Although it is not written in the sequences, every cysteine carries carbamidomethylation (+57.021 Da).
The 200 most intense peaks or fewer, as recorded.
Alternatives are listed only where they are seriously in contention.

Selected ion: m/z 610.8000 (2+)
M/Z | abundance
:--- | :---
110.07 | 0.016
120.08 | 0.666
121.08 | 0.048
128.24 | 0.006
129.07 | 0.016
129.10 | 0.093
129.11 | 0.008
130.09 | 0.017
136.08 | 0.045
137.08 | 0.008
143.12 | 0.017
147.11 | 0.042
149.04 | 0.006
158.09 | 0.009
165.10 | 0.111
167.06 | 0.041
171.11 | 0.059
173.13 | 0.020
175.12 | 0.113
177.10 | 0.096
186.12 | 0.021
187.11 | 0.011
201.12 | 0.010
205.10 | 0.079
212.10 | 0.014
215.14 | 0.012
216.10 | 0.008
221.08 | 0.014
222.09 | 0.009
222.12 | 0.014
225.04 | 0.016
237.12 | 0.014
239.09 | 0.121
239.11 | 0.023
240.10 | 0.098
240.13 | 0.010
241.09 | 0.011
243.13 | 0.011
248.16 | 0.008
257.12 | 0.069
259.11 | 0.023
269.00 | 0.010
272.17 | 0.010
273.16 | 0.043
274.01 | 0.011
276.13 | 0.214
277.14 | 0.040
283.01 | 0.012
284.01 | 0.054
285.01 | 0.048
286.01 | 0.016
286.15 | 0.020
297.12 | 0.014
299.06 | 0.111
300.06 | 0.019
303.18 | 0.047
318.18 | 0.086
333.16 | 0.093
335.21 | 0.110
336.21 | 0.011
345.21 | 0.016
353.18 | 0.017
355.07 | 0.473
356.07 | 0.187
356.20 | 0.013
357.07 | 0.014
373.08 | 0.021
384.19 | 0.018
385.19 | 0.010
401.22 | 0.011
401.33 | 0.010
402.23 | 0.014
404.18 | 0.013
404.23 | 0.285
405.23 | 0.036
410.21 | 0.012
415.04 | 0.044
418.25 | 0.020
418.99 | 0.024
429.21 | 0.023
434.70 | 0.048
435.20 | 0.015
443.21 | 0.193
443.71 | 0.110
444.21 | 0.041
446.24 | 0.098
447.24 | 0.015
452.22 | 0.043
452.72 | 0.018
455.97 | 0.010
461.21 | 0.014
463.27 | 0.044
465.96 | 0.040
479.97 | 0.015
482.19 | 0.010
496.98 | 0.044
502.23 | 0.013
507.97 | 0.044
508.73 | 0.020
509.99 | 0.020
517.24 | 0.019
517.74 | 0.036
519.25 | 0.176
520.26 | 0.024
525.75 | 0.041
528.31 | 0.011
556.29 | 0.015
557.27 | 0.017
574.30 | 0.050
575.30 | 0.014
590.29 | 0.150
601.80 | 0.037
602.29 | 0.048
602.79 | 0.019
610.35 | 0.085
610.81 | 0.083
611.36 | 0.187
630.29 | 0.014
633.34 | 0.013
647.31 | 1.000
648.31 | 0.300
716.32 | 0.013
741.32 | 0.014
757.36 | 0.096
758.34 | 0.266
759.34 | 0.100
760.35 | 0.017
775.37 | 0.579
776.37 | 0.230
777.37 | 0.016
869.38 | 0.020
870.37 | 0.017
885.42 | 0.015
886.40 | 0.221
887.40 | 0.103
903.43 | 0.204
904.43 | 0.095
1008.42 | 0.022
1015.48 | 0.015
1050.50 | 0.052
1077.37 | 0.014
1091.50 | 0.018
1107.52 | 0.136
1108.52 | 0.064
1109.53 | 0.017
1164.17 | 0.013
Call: LGFQQGADTQR
Certainty: almost certain
Mods: none
Formula: C51H81N17O18
Calculated monoisotopic mass: 1219.5945 Da
Error: -7.5 ppm
Matched intensity: 69%
Bonds covered: 10 of 10
Source protein: Complement factor I (CFI, P05156)
Residues: 157-167
Organism: Homo sapiens
Measured neutral mass: 1219.585 Da
Peak annotations: 175.12 y(1)+, 303.18 y(2)+, 404.23 y(3)+, 519.25 y(4)+, 590.29 y(5)+, 647.31 y(6)+, 775.37 y(7)+, 903.43 y(8)+, 452.22 y(8)++, 1050.50 y(9)+, 525.75 y(9)++, 1107.52 y(10)+, 171.11 b(2)+, 318.18 b(3)+, 446.24 b(4)+, 574.30 b(5)+, 158.09 y(1)-NH3+, 286.15 y(2)-NH3+, 502.23 y(4)-NH3+, 630.29 y(6)-NH3+, 757.36 y(7)-H2O+, 758.34 y(7)-NH3+, 885.42 y(8)-H2O+, 886.40 y(8)-NH3+, 443.21 y(8)-H2O++, 517.24 y(9)-NH3++, 429.21 b(4)-NH3+, 557.27 b(5)-NH3+, 143.12 a(2)+, 418.25 a(4)+, 601.80 prec-H2O++, 602.29 prec-NH3++, 610.81 prec++, 129.07 GA internal, 177.10 GF-CO internal, 205.10 GF internal, 257.12 QQ internal, 276.13 FQ internal, 333.16 GFQ internal, 461.21 GFQQ internal, 120.08 immonium F, 121.08 immonium F isotope, 277.14 FQ internal isotope, 405.23 y(3)+ isotope, 443.71 y(8)-H2O++ isotope, 444.21 y(8)-H2O++ 2nd isotope, 447.24 b(4)+ isotope, 452.72 y(8)++ isotope, 520.26 y(4)+ isotope, 575.30 b(5)+ isotope, 602.79 prec-NH3++ isotope, 648.31 y(6)+ isotope, 759.34 y(7)-NH3+ isotope, 760.35 y(7)-NH3+ 2nd isotope, 776.37 y(7)+ isotope, 777.37 y(7)+ 2nd isotope, 887.40 y(8)-NH3+ isotope, 904.43 y(8)+ isotope, 1108.52 y(10)+ isotope, 1109.53 y(10)+ 2nd isotope

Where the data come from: Species sampled: Homo sapiens. The fragments were produced by HCD.